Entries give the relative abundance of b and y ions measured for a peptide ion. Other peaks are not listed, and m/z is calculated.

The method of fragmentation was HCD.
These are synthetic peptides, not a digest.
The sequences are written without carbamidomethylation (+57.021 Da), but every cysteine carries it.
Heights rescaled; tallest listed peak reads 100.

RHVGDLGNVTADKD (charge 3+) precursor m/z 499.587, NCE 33
• 549.251 → 100.0 <y5+>,
• 565.284 → 97.2 <b5+>,
• 283.146 → 92.9 <b5++>,
• 425.220 → 73.5 <b8++>,
• 849.433 → 63.3 <b8+>,
• 735.390 → 49.3 <b7+>,
• 368.198 → 41.3 <b7++>,
• 262.140 → 41.1 <y2+>,
• 448.204 → 40.4 <y4+>,
• 294.167 → 30.0 <b2+>,
• 377.167 → 27.6 <y3+>,
• 648.320 → 22.5 <y6+>,
• 339.688 → 21.2 <b6++>,
• 819.384 → 15.4 <y8+>,
• 678.368 → 13.6 <b6+>,
• 393.236 → 13.5 <b3+>,
• 474.754 → 11.4 <b9++>,
• 762.363 → 9.9 <y7+>,
• 450.257 → 9.5 <b4+>,
• 134.045 → 8.1 <y1+>,
• 275.129 → 6.9 <y5++>,
• 225.632 → 6.1 <b4++>,
• 197.121 → 5.4 <b3++>,
• 525.278 → 5.0 <b10++>,
• 932.468 → 3.9 <y9+>,
• 948.501 → 3.1 <b9+>,
• 147.587 → 2.5 <b2++>,
• 1104.517 → 2.3 <y11+>,
• 324.664 → 2.3 <y6++>

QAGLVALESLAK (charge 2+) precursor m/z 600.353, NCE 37
• 731.430 → 100.0 <y7+>,
• 830.498 → 63.8 <y8+>,
• 418.266 → 58.1 <y4+>,
• 218.150 → 43.2 <y2+>,
• 660.393 → 42.2 <y6+>,
• 200.103 → 35.1 <b2+>,
• 547.309 → 32.7 <y5+>,
• 147.113 → 32.7 <y1+>,
• 1000.604 → 29.2 <y10+>,
• 257.124 → 25.4 <b3+>,
• 331.234 → 21.3 <y3+>,
• 370.208 → 8.3 <b4+>,
• 1071.641 → 6.6 <y11+>,
• 943.582 → 2.3 <y9+>,
• 469.277 → 2.3 <b5+>

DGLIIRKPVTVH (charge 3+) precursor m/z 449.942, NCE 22
• 531.843 → 100.0 <y9++>,
• 475.301 → 62.1 <y8++>,
• 588.385 → 26.4 <y10++>,
• 156.077 → 23.9 <y1+>,
• 286.140 → 23.1 <b3+>,
• 552.314 → 18.2 <y5+>,
• 276.661 → 16.8 <y5++>,
• 616.896 → 13.4 <y11++>,
• 596.874 → 11.1 <b11++>,
• 399.224 → 10.4 <b4+>,
• 418.759 → 10.3 <y7++>,
• 796.504 → 8.1 <b7+>,
• 173.056 → 6.7 <b2+>,
• 398.756 → 3.6 <b7++>,
• 447.282 → 3.0 <b8++>,
• 455.261 → 2.8 <y4+>,
• 356.193 → 2.8 <y3+>,
• 512.308 → 2.4 <b5+>,
• 668.409 → 1.7 <b6+>,
• 496.816 → 1.1 <b9++>,
• 680.409 → 1.1 <y6+>,
• 255.145 → 1.0 <y2+>,
• 340.708 → 0.8 <y6++>,
• 334.708 → 0.8 <b6++>

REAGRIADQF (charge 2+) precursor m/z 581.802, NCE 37
• 435.233 → 100.0 <b8++>,
• 285.659 → 8.5 <b5++>,
• 877.453 → 5.6 <y8+>,
• 499.262 → 4.8 <b9++>,
• 1006.495 → 4.7 <y9+>,
• 166.086 → 4.6 <y1+>,
• 377.720 → 4.2 <b7++>,
• 286.151 → 3.6 <b2+>,
• 414.210 → 2.8 <b4+>,
• 294.145 → 1.6 <y2+>,
• 357.188 → 1.5 <b3+>,
• 342.201 → 1.4 <b6++>,
• 806.416 → 1.2 <y7+>,
• 869.459 → 0.8 <b8+>,
• 754.432 → 0.8 <b7+>,
• 570.311 → 0.6 <b5+>,
• 409.172 → 0.5 <y3+>,
• 439.230 → 0.4 <y8++>,
• 749.394 → 0.3 <y6+>,
• 480.209 → 0.3 <y4+>,
• 593.293 → 0.2 <y5+>,
• 997.517 → 0.2 <b9+>,
• 375.201 → 0.1 <y6++>

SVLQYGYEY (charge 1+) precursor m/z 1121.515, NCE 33
• 187.108 → 100.0 <b2+>,
• 300.192 → 84.0 <b3+>,
• 428.250 → 54.2 <b4+>,
• 591.314 → 24.7 <b5+>,
• 311.124 → 18.7 <y2+>,
• 694.272 → 16.3 <y5+>,
• 648.335 → 10.4 <b6+>,
• 182.081 → 5.1 <y1+>,
• 811.398 → 4.6 <b7+>,
• 531.209 → 3.8 <y4+>,
• 822.330 → 2.4 <y6+>,
• 940.441 → 1.6 <b8+>,
• 935.415 → 1.2 <y7+>

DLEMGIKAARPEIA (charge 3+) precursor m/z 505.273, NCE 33
• 643.350 → 100.0 <y12++>,
• 578.829 → 42.2 <y11++>,
• 727.410 → 37.5 <y7+>,
• 229.118 → 29.3 <b2+>,
• 855.505 → 26.2 <y8+>,
• 656.373 → 25.4 <y6+>,
• 513.309 → 19.6 <y10++>,
• 428.256 → 17.3 <y8++>,
• 585.336 → 8.7 <y5+>,
• 358.161 → 7.9 <b3+>,
• 699.892 → 7.3 <y13++>,
• 429.234 → 6.0 <y4+>,
• 1025.610 → 5.1 <y10+>,
• 203.139 → 4.6 <y2+>,
• 484.798 → 3.2 <y9++>,
• 543.292 → 2.5 <b10++>,
• 712.882 → 2.2 <b13++>,
• 546.223 → 1.9 <b5+>,
• 968.589 → 1.6 <y9+>,
• 591.819 → 0.7 <b11++>,
• 659.307 → 0.5 <b6+>

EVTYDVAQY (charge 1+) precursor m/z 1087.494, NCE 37
• 229.118 → 100.0 <b2+>,
• 330.166 → 47.4 <b3+>,
• 608.256 → 21.7 <b5+>,
• 182.081 → 14.6 <y1+>,
• 381.177 → 9.4 <y3+>,
• 310.140 → 7.7 <y2+>,
• 493.229 → 3.5 <b4+>,
• 707.325 → 2.7 <b6+>,
• 480.245 → 1.2 <y4+>

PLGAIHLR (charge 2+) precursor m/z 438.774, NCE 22
• 666.405 → 100.0 <y6+>,
• 211.144 → 40.6 <b2+>,
• 779.489 → 26.0 <y7+>,
• 390.248 → 15.4 <y7++>,
• 538.346 → 14.3 <y4+>,
• 425.262 → 12.2 <y3+>,
• 333.706 → 11.8 <y6++>,
• 339.203 → 10.5 <b4+>,
• 268.166 → 6.7 <b3+>,
• 609.383 → 6.4 <y5+>,
• 452.287 → 6.4 <b5+>,
• 175.119 → 6.1 <y1+>

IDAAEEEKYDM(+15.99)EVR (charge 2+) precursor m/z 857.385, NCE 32
• 300.155 → 100.0 <b3+>,
• 743.330 → 86.3 <y12++>,
• 229.118 → 82.8 <b2+>,
• 828.356 → 68.0 <y6+>,
• 274.187 → 66.2 <y2+>,
• 800.843 → 42.8 <y13++>,
• 1214.536 → 42.0 <y9+>,
• 956.451 → 41.1 <y7+>,
• 1085.493 → 37.0 <y8+>,
• 550.265 → 34.2 <y4+>,
• 175.119 → 34.2 <y1+>,
• 707.811 → 31.4 <y11++>,
• 665.292 → 29.5 <y5+>,
• 1343.578 → 29.2 <y10+>,
• 371.193 → 25.3 <b4+>,
• 672.293 → 20.5 <y10++>,
• 629.278 → 14.1 <b6+>,
• 1164.505 → 13.7 <b10+>,
• 500.235 → 12.5 <b5+>,
• 1414.615 → 11.9 <y11+>,
• 607.772 → 9.9 <y9++>,
• 403.230 → 9.0 <y3+>,
• 758.320 → 8.8 <b7+>,
• 1049.479 → 8.4 <b9+>,
• 1485.653 → 7.5 <y12+>,
• 478.729 → 7.0 <y7++>,
• 543.250 → 6.7 <y8++>,
• 886.415 → 4.3 <b8+>,
• 1440.583 → 4.1 <b12+>,
• 1311.541 → 2.4 <b11+>,
• 1539.652 → 1.8 <b13+>,
• 1600.680 → 1.7 <y13+>

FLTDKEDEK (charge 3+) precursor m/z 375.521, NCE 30
• 147.113 → 100.0 <y1+>,
• 432.701 → 95.1 <y7++>,
• 276.155 → 83.4 <y2+>,
• 763.347 → 51.3 <y6+>,
• 648.320 → 47.1 <y5+>,
• 520.225 → 44.0 <y4+>,
• 864.395 → 35.1 <y7+>,
• 489.243 → 29.9 <y8++>,
• 382.177 → 22.8 <y6++>,
• 324.664 → 20.1 <y5++>,
• 391.182 → 15.9 <y3+>,
• 261.160 → 13.0 <b2+>

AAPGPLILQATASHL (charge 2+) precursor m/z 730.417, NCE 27
• 659.380 → 100.0 <y13++>,
• 840.457 → 9.2 <y8+>,
• 582.343 → 7.9 <y11++>,
• 727.373 → 3.7 <y7+>,
• 953.541 → 3.4 <y9+>,
• 599.315 → 3.1 <y6+>,
• 1163.678 → 2.8 <y11+>,
• 694.898 → 2.6 <y14++>,
• 1220.700 → 2.5 <y12+>,
• 269.161 → 2.3 <y2+>,
• 528.278 → 2.2 <y5+>,
• 1317.753 → 1.7 <y13+>,
• 427.230 → 1.4 <y4+>,
• 610.854 → 1.3 <y12++>,
• 297.156 → 1.3 <b4+>,
• 620.377 → 1.2 <b7+>,
• 356.193 → 1.1 <y3+>,
• 143.081 → 0.9 <b2+>,
• 1066.625 → 0.7 <y10+>,
• 507.293 → 0.6 <b6+>,
• 733.461 → 0.5 <b8+>,
• 132.102 → 0.4 <y1+>,
• 240.134 → 0.3 <b3+>,
• 861.519 → 0.2 <b9+>,
• 1033.604 → 0.2 <b11+>,
• 664.870 → 0.2 <b14++>

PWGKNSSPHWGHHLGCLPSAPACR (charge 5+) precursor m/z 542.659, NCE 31
• 503.239 → 100.0 <y4+>,
• 252.123 → 52.8 <y4++>,
• 406.187 → 39.9 <y3+>,
• 613.615 → 24.8 <b16+++>,
• 661.309 → 14.6 <y6+>,
• 175.119 → 14.3 <y1+>,
• 574.277 → 13.1 <y5+>,
• 284.139 → 11.4 <b2+>,
• 758.361 → 10.7 <y7+>,
• 686.321 → 10.1 <b12++>,
• 560.271 → 9.3 <b15+++>,
• 651.642 → 9.1 <y17+++>,
• 754.850 → 8.7 <b13++>,
• 503.569 → 7.3 <b13+++>,
• 335.150 → 7.0 <y2+>,
• 919.918 → 6.6 <b16++>,
• 469.256 → 6.6 <b4+>,
• 496.241 → 6.2 <b9++>,
• 541.264 → 6.1 <b14+++>,
• 976.960 → 5.1 <y17++>,
• 928.433 → 4.8 <y16++>,
• 651.309 → 4.8 <b17+++>

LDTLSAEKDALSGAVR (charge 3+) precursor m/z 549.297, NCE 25
• 602.320 → 100.0 <y12++>,
• 709.386 → 99.4 <y14++>,
• 766.899 → 56.3 <y15++>,
• 489.278 → 55.4 <y5+>,
• 658.862 → 34.4 <y13++>,
• 229.118 → 27.3 <b2+>,
• 558.804 → 22.5 <y11++>,
• 1044.521 → 22.2 <b10+>,
• 402.246 → 21.1 <y4+>,
• 330.166 → 17.9 <b3+>,
• 788.426 → 9.6 <y8+>,
• 523.285 → 8.5 <y10++>,
• 245.143 → 7.7 <y5++>,
• 458.764 → 6.6 <y9++>,
• 673.399 → 5.0 <y7+>,
• 522.764 → 4.6 <b10++>,
• 345.224 → 4.5 <y3+>,
• 301.685 → 4.1 <y6++>,
• 973.484 → 3.6 <b9+>,
• 1157.605 → 3.3 <b11+>,
• 443.250 → 3.1 <b4+>,
• 916.521 → 3.1 <y9+>,
• 579.306 → 2.9 <b11++>,
• 175.119 → 2.4 <y1+>,
• 487.245 → 2.3 <b9++>,
• 730.362 → 1.3 <b7+>,
• 530.282 → 1.2 <b5+>,
• 1203.633 → 1.1 <y12+>,
• 274.187 → 1.1 <y2+>,
• 622.822 → 0.9 <b12++>